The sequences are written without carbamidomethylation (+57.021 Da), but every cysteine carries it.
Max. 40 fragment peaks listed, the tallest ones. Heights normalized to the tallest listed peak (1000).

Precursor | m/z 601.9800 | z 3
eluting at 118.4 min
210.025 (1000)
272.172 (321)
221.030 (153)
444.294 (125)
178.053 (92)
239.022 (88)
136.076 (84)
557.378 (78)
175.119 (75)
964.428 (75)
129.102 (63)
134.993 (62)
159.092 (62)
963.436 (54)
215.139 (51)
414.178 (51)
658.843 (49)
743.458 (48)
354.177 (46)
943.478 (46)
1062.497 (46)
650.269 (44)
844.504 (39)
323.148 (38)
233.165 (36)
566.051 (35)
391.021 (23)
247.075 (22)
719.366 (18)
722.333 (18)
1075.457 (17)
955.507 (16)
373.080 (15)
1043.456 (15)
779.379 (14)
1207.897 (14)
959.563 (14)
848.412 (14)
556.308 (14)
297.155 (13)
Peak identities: 175.12 y1 | 444.29 y4 | 557.38 y5 | 743.46 y6 | 844.50 y7 | 414.18 b3 | 722.33 b6-H2O | 1043.46 b9-H2O | 136.08 immonium Y | 159.09 immonium W
Sequence: EHFPQTGYTWIGLVR
Probability: 90%
Modifications: none
Chemical formula: C85H122N22O22
Monoisotopic mass: 1802.9104 Da
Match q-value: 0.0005
Species: Caenorhabditis elegans
Residues the ladder does not order: E1-F3, P4-Y8, G12-V14

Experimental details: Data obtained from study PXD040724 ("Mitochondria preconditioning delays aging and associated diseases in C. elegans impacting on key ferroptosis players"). The sample under study is from Caenorhabditis elegans. Experimental condition: material: whole worms; extract: tryptic digest of worm lysate. The digestion used trypsin. Recorded on Q Exactive.